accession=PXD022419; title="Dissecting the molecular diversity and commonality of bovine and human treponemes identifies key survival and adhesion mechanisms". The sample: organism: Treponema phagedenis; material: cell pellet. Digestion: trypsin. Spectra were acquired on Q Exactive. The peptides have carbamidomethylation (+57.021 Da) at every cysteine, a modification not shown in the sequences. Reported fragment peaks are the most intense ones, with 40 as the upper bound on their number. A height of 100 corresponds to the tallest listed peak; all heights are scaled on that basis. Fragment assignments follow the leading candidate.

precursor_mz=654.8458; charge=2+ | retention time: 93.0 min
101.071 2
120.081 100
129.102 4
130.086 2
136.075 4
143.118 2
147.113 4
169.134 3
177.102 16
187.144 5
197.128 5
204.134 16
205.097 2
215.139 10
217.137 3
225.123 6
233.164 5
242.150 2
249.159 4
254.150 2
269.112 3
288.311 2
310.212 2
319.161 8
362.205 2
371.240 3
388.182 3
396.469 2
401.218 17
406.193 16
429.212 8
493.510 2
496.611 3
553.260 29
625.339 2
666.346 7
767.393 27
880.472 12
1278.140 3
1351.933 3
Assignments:
ion	m/z
immonium F	120.08
y5	553.26
y7	767.39
a4	401.22
internal-GF-28	177.10
y2	204.13
y4	406.19
y8	880.47
internal-IT	215.14
b4	429.21
y3	319.16
y6	666.35
b2	225.12
a2	197.13
internal-IT-28	187.14
y1-18	129.10
y1	147.11
y4-18	388.18
b6-18	625.34
internal-FIT	362.21
a3	254.15
internal-GF	205.10
y1-17	130.09
immonium Q	101.07
Peptide call: [Gln->pyro-Glu]-QLGFITLFSDGK - very high, 99%
Modifications: cyclisation to pyroglutamate on the N-terminus | Formula: C62H93N13O18 | Monoisotopic mass: 1307.6762 Da | Explained intensity: 87% | Bonds covered: 9 of 11 | Measured neutral mass: 1307.677 Da